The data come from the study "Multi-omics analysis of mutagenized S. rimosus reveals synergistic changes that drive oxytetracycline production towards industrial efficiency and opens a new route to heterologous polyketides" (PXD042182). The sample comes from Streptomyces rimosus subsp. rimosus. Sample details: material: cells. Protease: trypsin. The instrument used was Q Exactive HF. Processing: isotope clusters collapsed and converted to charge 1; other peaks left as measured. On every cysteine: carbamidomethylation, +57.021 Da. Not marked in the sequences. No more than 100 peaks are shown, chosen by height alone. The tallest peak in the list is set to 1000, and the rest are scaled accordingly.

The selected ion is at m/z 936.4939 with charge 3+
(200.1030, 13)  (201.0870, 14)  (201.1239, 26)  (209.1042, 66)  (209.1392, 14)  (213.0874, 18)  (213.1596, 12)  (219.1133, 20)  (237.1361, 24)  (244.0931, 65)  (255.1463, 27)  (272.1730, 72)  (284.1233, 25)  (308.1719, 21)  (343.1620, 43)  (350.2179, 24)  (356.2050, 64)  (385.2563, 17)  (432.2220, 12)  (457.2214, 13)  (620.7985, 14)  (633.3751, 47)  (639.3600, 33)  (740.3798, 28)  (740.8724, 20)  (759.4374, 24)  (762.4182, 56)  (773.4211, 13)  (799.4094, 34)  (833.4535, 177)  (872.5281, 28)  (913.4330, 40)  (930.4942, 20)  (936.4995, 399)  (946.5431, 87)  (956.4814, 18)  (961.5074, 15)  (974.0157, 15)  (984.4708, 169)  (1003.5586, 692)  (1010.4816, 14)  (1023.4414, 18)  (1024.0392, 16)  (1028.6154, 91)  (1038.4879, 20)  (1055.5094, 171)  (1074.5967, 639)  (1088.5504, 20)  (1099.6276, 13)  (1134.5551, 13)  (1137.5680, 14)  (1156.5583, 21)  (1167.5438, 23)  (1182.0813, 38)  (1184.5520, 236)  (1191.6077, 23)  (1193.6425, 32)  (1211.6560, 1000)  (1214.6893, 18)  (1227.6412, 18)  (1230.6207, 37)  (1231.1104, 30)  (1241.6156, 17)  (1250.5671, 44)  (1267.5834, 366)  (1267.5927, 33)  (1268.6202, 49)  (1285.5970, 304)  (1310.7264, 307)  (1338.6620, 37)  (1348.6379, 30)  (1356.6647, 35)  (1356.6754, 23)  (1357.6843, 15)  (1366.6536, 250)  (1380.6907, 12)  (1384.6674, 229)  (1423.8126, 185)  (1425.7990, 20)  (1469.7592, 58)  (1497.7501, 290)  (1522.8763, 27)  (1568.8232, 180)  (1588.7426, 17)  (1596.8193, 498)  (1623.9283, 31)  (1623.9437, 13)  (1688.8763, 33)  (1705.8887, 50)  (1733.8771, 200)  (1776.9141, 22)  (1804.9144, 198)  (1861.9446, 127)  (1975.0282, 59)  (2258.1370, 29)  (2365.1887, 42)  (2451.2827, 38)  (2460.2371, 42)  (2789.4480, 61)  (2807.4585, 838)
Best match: AQRPSVCNAAETVLVHAGIAETFLPR
Est. probability: 0.99
Mods: only the fixed ones; Formula: C122H199N37O37S; Share of listed intensity explained: 87%; Protein: Gamma-glutamyl phosphate reductase (proA3, A0ABY3ZBM5); Organism: Streptomyces rimosus
Peak assignments: [(200.1030, "b2"), (201.0870, "internal AE"), (201.1239, "internal TV"), (209.1042, "internal HA"), (209.1392, "internal VH-CO"), (213.1596, "internal VL"), (237.1361, "internal VH"), (255.1463, "y2-NH3"), (272.1730, "y2"), (308.1719, "internal VHA"), (350.2179, "internal LVH"), (356.2050, "b3"), (385.2563, "y3"), (457.2214, "b8²⁺"), (633.3751, "y5"), (639.3600, "b6"), (740.3798, "b14-H2O²⁺"), (740.8724, "b14-NH3²⁺"), (762.4182, "y6"), (833.4535, "y7"), (913.4330, "b8"), (930.4942, "p-H2O³⁺"), (936.4995, "p³⁺"), (946.5431, "y8"), (956.4814, "a9"), (984.4708, "b9"), (1003.5586, "y9"), (1038.4879, "b10-NH3"), (1055.5094, "b10"), (1074.5967, "y10"), (1156.5583, "a11"), (1184.5520, "b11"), (1193.6425, "y11-H2O"), (1211.6560, "y11"), (1267.5834, "b12-H2O"), (1285.5970, "b12"), (1310.7264, "y12"), (1356.6754, "a13"), (1357.6843, "a13+i"), (1366.6536, "b13-H2O"), (1384.6674, "b13"), (1423.8126, "y13"), (1469.7592, "a14"), (1497.7501, "b14"), (1522.8763, "y14"), (1568.8232, "a15"), (1596.8193, "b15"), (1623.9283, "y15"), (1705.8887, "a16"), (1733.8771, "b16"), (1776.9141, "a17"), (1804.9144, "b17"), (1861.9446, "b18"), (1975.0282, "b19"), (2258.1370, "b22-H2O"), (2807.4585, "p")]